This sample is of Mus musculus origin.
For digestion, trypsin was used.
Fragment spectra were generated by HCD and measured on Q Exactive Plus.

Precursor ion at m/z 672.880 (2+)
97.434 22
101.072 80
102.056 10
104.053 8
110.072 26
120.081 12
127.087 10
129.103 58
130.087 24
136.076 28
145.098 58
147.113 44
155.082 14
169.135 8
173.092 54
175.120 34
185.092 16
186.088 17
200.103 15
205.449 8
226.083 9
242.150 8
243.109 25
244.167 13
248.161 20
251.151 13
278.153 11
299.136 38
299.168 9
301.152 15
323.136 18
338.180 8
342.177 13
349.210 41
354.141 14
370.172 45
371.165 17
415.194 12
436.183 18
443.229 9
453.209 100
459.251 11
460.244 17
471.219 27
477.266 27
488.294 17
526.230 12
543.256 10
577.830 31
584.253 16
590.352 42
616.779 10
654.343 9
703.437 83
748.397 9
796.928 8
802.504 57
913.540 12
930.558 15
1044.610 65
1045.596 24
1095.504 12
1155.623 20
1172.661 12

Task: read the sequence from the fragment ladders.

The precursor's neutral mass is 1343.745 Da, given m/z 672.880 and charge 2+.

For the y series, read from the C-terminus and start from water plus a proton (19.018):
y1 147.113: +128.095 = K
y2 248.161: +101.048 = T
y3 349.210: +101.049 = T
y4 477.266: +128.056 = Q
y5 590.352: +113.086 = L/I
y6 703.437: +113.085 = L/I
y7 802.504: +99.067 = V
y8 930.558: +128.054 = Q
y9 1044.610: +114.052 = N
y10 1172.661: +128.051 = Q
Last y -> MH+ (whole peptide): 172.09 = perhaps A + T (order unknown)

The b series is read from the N-terminus and starts from a proton (1.007):
b2 173.092: +172.085 = perhaps A + T (order unknown)
b3 301.152: +128.060 = Q
b4 415.194: +114.042 = N
b5 543.256: +128.062 = Q

These steps get as far as [172.085 Da]QNQVLLQTTK, leaving the gaps open. Each L may be isoleucine.

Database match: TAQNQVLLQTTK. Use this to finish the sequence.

Gap 172.085 -> TA (172.085)
The peptide's calculated mass is 1343.741 Da.

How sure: secure
Labelled peaks: 101.072 -> imm. Q; 129.103 -> y(1)-H2O; 130.087 -> y(1)-NH3; 145.098 -> a(2); 147.113 -> y(1); 155.082 -> b(2)-H2O; 173.092 -> b(2); 200.103 -> internal-AQ; 242.150 -> internal-LQ; 243.109 -> internal-QN; 248.161 -> y(2); 301.152 -> b(3); 342.177 -> internal-NQV; 349.210 -> y(3); 371.165 -> internal-QNQ; 415.194 -> b(4); 460.244 -> y(4)-NH3; 477.266 -> y(4); 526.230 -> b(5)-NH3; 543.256 -> b(5); 577.830 -> y(10)-H2O²⁺; 590.352 -> y(5); 703.437 -> y(6); 802.504 -> y(7); 913.540 -> y(8)-NH3; 930.558 -> y(8); 1044.610 -> y(9); 1172.661 -> y(10)